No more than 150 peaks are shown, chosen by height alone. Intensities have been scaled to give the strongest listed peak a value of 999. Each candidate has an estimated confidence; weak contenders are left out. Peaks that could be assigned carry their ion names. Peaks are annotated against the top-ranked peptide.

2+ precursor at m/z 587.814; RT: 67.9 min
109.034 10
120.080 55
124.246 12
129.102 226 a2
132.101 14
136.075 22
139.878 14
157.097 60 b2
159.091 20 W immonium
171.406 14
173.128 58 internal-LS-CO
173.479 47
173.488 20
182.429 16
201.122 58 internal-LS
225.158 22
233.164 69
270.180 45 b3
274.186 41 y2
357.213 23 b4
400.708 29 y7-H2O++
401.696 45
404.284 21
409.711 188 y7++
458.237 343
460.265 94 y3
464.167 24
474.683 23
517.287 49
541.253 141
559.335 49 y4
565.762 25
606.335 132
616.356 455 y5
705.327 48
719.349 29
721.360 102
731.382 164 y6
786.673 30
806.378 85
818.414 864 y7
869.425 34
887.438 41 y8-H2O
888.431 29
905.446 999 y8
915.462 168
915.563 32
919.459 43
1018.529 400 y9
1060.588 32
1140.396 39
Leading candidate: GVLSSDGVWRV, very strong, 99%
PTMs: none
Formula: C52H83N15O16
Calculated monoisotopic mass: 1173.6142 Da
Cleavages seen: 8 of 10
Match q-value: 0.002
Source protein: Protein misato homolog 1 (MSTO1, Q9BUK6)
Observed mass: 1173.613 Da
Residues the ladder does not order: G1-V2, R10-V11

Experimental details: Origin (species): Homo sapiens. Sample conditions: run type: fraction series; strain: SK-N-MC expressing HLA-A*02:01; material: cells; health: Ewing sarcoma; treatment: untreated; extract: HLA class I peptides (bb7.2 immunoprecipitation); fraction: 4. Was there a digestion step? No, the peptides were measured without protease treatment. Instrument used: Orbitrap Fusion.